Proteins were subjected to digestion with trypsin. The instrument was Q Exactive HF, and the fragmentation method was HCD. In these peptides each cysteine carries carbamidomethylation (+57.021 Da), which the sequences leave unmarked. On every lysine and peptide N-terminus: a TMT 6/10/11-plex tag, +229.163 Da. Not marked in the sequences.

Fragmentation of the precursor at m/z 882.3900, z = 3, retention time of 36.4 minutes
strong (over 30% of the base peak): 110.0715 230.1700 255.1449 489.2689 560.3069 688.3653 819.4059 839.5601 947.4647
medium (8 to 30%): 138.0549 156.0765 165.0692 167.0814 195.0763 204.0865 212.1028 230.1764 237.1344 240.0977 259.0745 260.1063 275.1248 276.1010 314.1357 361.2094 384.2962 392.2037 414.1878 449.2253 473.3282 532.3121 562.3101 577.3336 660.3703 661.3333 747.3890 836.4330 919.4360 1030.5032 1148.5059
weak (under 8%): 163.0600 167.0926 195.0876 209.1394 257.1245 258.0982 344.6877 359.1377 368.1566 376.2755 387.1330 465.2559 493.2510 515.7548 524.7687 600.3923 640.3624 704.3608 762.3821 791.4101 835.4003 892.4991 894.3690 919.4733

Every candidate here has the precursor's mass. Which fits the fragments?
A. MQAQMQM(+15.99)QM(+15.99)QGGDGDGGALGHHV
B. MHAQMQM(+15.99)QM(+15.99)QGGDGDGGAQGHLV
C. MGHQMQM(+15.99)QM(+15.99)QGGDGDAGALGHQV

Answer: A
b and y ion matches: 13 for A, 1 for B and 1 for C.

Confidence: very high, 99%
Peak assignments: {"688.37": "b4", "110.07": "imm. H", "255.14": "y2", "230.17": "cleaved tag", "489.27": "b2", "560.31": "b3", "947.46": "b6", "819.41": "b5", "276.10": "internal-QM(+15.99)", "747.39": "y8", "660.37": "a4", "361.21": "b1", "449.23": "y4", "392.20": "y3", "260.11": "internal-QM", "275.12": "internal-HH", "532.31": "a3", "237.13": "y2-H2O", "562.31": "y5", "1148.51": "y13", "919.44": "y10", "1030.50": "b7-CH4SO", "791.41": "a5", "919.47": "a6", "195.09": "internal-GH", "167.09": "internal-GH-CO"}